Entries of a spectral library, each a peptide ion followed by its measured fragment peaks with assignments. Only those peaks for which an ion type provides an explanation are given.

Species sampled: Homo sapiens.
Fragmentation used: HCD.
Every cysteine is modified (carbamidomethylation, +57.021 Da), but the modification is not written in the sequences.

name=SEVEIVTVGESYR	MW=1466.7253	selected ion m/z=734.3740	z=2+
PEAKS
175.119 / 5.6 <y_1>
189.087 / 15.0 <a_2>
201.124 / 3.0 <internal-VT>
217.082 / 50.2 <b_2>
229.119 / 19.8 <internal-EV>
316.150 / 24.1 <b_3>
342.203 / 5.6 <internal-VEI>
425.214 / 12.2 <y_3>
427.183 / 5.3 <b_4-18>
445.194 / 36.5 <b_4>
530.283 / 4.8 <a_5>
540.269 / 5.4 <b_5-18>
554.259 / 12.9 <y_4>
558.277 / 26.0 <b_5>
611.280 / 63.5 <y_5>
657.345 / 4.2 <b_6>
710.348 / 26.1 <y_6>
740.383 / 4.3 <b_7-18>
811.397 / 88.1 <y_7>
910.465 / 100.0 <y_8>
1023.549 / 33.5 <y_9>
1152.593 / 30.9 <y_10>
1251.655 / 9.3 <y_11>
Conf.: near certain, 99%

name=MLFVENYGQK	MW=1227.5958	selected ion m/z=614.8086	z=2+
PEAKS
120.082 / 27.5 <F immonium>
129.103 / 5.7 <y_1-18>
130.087 / 1.8 <y_1-17>
136.076 / 2.2 <Y immonium>
147.114 / 2.5 <y_1>
217.138 / 100.0 <a_2>
219.151 / 17.1 <internal-FV-28>
229.120 / 1.8 <internal-VE>
233.167 / 2.3 <internal-LF-28>
245.133 / 31.3 <b_2>
247.146 / 5.2 <internal-FV>
258.146 / 4.7 <y_2-17>
261.161 / 4.3 <internal-LF>
275.172 / 1.4 <y_2>
278.115 / 1.4 <internal-NY>
332.194 / 13.8 <y_3>
335.139 / 1.4 <internal-NYG>
343.162 / 1.5 <internal-VEN>
349.151 / 2.0 <internal-YGQ>
392.203 / 14.5 <b_3>
463.195 / 1.6 <internal-NYGQ>
478.234 / 1.7 <y_4-17>
495.258 / 11.9 <y_4>
592.273 / 2.1 <y_5-17>
609.303 / 12.5 <y_5>
720.331 / 7.0 <y_6-18>
738.346 / 42.2 <y_6>
837.414 / 25.5 <y_7>
967.462 / 4.4 <y_8-17>
984.481 / 39.5 <y_8>
1097.572 / 1.8 <y_9>
Conf.: near certain, 99%